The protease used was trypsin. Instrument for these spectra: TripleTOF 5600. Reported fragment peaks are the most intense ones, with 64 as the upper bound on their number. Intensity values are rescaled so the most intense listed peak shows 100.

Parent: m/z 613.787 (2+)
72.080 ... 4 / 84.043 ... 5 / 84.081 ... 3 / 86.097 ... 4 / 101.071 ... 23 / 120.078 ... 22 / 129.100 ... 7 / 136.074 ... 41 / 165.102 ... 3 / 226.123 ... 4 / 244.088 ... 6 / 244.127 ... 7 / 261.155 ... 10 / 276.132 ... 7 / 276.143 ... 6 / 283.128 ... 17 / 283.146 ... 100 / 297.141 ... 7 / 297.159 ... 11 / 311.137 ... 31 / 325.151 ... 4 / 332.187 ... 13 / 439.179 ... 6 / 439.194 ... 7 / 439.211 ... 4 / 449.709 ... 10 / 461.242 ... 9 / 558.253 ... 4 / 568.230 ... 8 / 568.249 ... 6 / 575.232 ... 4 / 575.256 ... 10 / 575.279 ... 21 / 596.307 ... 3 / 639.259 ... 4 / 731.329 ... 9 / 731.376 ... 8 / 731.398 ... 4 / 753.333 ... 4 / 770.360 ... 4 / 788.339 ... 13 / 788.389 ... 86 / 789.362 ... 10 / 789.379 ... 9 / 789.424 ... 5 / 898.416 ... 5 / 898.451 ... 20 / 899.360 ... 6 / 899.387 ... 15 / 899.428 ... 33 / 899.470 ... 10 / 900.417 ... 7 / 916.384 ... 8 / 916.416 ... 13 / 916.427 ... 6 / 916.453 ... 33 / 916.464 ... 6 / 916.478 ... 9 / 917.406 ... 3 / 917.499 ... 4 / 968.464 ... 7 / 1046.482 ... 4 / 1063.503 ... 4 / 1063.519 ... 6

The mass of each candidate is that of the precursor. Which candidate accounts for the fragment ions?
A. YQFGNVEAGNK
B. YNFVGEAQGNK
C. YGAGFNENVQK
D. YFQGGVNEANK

D; YFQGGVNEANK. Matched b and y ions stand at 5 for A, 2 for B, 2 for C and 10 for D.

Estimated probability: 0.99
Annotated peaks:
283.15 → a2
788.39 → y8
136.07 → immonium Y
916.45 → y9
899.43 → y9-NH3
311.14 → b2
101.07 → immonium Q
120.08 → immonium F
575.28 → y5
898.45 → y9-H2O
332.19 → y3
261.16 → y2
449.71 → y9-H2O 2+
789.38 → y8 iso1
461.24 → y4
731.38 → y7
276.13 → internal-FQ
129.10 → y1-H2O
244.13 → y2-NH3
439.19 → b3
900.42 → y9-NH3 iso1
1063.52 → y10
244.09 → internal-NE
84.04 → immonium E-H2O
72.08 → immonium V
770.36 → y8-H2O
1046.48 → y10-NH3
558.25 → y5-NH3
84.08 → immonium K-NH3